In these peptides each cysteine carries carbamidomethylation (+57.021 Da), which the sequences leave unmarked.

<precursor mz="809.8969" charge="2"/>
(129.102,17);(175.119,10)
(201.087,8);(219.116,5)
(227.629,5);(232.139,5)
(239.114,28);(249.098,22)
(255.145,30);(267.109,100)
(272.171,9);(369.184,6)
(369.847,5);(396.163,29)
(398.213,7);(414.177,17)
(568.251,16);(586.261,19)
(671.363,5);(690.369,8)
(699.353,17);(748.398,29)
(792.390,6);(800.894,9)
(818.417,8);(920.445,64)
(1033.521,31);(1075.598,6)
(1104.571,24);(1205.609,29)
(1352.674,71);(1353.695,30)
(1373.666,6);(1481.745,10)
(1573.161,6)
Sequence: HEFTAIGDTVNTASR
Estimated probability: 99%
PTMs: none
Chemical formula: C68H107N21O25
Monoisotopic mass: 1617.7747 Da
Matched intensity: 75%
From protein: Adenylate cyclase (MXAN_3956, Q1D5D7)
Peak assignments:
y1: 175.119
y7: 748.398
y9: 920.445
y10: 1033.521
y11: 1104.571
y12: 1205.609
y13: 1352.674
y14: 1481.745
b2: 267.109
b3: 414.177
b5: 586.261
b6: 699.353
b2-H2O: 249.098
b3-H2O: 396.163
b5-H2O: 568.251
a2: 239.114
parent-H2O++: 800.894

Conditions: Source species: Myxococcus xanthus DK 1622. The study asks how PilY1 and four minor pilins contribute to type IVa pilus extension in Myxococcus xanthus. Label-free proteomics was used on whole-cell extracts of cells grown on CTT agar and on pull-downs of tagged PilY1.3 or PilW3 against tagged GFP controls, to find interaction partners within the pilus machine. Experimental condition: strain: DK1622 derivative. The proteins were cleaved with trypsin. Instrument used: Q Exactive.